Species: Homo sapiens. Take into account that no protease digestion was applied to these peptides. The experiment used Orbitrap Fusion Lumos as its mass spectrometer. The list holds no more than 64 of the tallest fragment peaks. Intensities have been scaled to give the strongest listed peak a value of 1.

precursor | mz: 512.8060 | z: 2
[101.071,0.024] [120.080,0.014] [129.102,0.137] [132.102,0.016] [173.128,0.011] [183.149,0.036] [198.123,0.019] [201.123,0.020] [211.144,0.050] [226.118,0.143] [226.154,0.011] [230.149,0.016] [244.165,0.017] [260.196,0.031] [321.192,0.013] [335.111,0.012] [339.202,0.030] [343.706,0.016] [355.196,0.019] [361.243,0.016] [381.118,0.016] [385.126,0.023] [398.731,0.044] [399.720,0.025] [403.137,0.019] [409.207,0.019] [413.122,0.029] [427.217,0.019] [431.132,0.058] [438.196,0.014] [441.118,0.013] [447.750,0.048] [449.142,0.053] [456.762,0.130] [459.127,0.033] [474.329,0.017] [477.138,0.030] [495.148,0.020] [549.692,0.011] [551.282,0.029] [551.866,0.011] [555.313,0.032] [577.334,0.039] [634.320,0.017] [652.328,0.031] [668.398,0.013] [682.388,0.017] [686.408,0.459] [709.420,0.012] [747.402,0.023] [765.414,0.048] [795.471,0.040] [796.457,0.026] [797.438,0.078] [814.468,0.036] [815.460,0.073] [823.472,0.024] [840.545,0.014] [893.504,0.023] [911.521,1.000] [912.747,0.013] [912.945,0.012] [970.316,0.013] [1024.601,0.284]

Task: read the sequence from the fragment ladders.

A neutral mass of 1023.597 Da follows from the precursor at m/z 512.8060 with charge 2+.

Here is the y series, read from the C-terminus and starting from water plus a proton (19.018):
y1 132.102: +113.084 = L/I
y2 260.196: +128.094 = K
y3 361.243: +101.047 = T
y4 474.329: +113.086 = L/I
y6 686.408: +212.079 = a gap that fits D + P (order open)
y7 814.468: +128.060 = Q
y8 911.521: +97.053 = P
Spacing between the final y ion and MH+: 113.08 = L/I

The b-ion series, read from the N-terminus, with a start of 1.007 (one proton):
b2 211.144: +210.137 = a gap that fits L/I + P (order open)
b3 339.202: +128.058 = Q
b5 551.282: +212.080 = a gap that fits D + P (order open)
b7 765.414: +214.132 = a gap that fits L/I + T (order open)
b8 893.504: +128.090 = K
Gap between the last b ion and the whole peptide (MH+, less water): 113.09 = L/I

These steps get as far as LPQ<gap 212.080>LTKL, leaving the gaps open. I and L are not distinguished.

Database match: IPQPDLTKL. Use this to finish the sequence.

212.080 = PD (calculated 212.080)
Whole peptide: calculated 1023.596 Da, measured 1023.597.

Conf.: 0.99
Fragment ions:
132.102,y1 +L
260.196,y2 +K
361.243,y3 +T
474.329,y4 +L
686.408,y6 +PD
343.706,y6²⁺
814.468,y7 +Q
911.521,y8 +P
211.144,b2 +IP
339.202,b3 +Q
551.282,b5 +PD
765.414,b7 +LT
893.504,b8 +K
668.398,y6-H2O
796.457,y7-H2O
797.438,y7-NH3
398.731,y7-H2O²⁺
447.750,y8-NH3²⁺
321.192,b3-H2O
747.402,b7-H2O
183.149,a2
1024.601,precursor
198.123,int. PQ-CO
226.118,int. PQ
230.149,int. TK
427.217,int. PDLT
438.196,int. PQPD
555.313,int. PDLTK
652.328,int. PQPDLT
101.071,immonium Q